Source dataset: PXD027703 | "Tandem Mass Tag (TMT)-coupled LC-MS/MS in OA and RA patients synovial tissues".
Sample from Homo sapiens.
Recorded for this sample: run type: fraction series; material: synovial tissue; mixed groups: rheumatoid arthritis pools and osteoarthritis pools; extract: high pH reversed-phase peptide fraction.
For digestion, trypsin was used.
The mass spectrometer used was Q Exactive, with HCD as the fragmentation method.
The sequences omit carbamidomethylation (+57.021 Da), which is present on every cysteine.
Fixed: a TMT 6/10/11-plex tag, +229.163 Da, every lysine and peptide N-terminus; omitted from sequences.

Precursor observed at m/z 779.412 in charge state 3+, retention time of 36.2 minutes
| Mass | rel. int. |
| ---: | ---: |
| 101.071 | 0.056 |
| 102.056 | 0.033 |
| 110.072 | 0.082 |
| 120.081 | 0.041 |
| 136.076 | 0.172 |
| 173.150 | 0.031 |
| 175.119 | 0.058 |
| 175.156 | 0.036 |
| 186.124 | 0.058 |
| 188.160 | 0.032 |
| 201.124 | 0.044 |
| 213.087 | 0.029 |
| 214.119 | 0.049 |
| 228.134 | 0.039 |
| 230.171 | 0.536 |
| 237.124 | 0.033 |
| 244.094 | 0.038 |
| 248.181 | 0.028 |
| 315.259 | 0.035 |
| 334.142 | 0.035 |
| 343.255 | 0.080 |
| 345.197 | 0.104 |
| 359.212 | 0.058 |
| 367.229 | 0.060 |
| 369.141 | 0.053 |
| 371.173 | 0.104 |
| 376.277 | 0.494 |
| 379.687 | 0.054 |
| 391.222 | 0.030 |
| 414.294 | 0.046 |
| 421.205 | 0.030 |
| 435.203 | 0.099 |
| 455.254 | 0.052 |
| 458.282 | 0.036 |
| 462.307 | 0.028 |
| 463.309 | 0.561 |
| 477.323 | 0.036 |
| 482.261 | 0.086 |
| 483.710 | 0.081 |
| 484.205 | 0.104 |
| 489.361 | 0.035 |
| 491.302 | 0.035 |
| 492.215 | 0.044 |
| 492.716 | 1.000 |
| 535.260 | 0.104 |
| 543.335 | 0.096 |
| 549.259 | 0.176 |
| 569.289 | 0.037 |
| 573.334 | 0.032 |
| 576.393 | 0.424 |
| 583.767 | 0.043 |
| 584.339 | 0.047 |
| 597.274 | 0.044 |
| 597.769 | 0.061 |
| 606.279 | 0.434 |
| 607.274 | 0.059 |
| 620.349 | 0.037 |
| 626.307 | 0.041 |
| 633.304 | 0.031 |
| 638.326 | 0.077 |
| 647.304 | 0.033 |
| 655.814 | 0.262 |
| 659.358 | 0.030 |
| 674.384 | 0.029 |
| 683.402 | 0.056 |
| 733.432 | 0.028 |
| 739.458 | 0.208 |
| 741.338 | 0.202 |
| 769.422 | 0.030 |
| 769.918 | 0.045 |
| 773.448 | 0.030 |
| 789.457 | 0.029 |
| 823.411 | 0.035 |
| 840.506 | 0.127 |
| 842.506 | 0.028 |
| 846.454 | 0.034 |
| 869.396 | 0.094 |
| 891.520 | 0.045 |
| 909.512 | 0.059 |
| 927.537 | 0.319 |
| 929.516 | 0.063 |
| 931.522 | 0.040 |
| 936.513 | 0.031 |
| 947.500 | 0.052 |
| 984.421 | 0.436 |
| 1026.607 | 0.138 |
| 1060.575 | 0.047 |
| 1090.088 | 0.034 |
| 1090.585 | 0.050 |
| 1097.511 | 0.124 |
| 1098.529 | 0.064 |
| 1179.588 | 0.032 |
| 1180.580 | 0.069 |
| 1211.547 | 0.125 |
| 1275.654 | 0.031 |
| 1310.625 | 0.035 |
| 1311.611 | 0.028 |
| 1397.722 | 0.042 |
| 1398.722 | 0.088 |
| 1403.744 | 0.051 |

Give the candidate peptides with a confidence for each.
HDSGDQDINVVSTYISK
Chance of being right: 99%

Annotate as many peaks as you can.
101.07 → imm. Q
110.07 → imm. H
136.08 → imm. Y
186.12 → int. NV-CO
201.12 → int. IS
214.12 → int. NV
228.13 → int. IN
230.17 → tag ion
244.09 → int. DQ
367.23 → b1
371.17 → b5²⁺
376.28 → y1
435.20 → b6²⁺
463.31 → y2
482.26 → b2
483.71 → b7-H2O²⁺
484.21 → b7-NH3²⁺
492.72 → b7²⁺
549.26 → b8²⁺
569.29 → b3
576.39 → y3
597.27 → b9-H2O²⁺
597.77 → b9-NH3²⁺
606.28 → b9²⁺
626.31 → b4
647.30 → b10-NH3²⁺
655.81 → b10²⁺
739.46 → y4
741.34 → b5
840.51 → y5
869.40 → b6
927.54 → y6
984.42 → b7
1026.61 → y7
1097.51 → b8
1211.55 → b9
1310.63 → b10

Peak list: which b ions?
b1, b2, b3, b4, b5, b6, b7, b8, b9 and b10.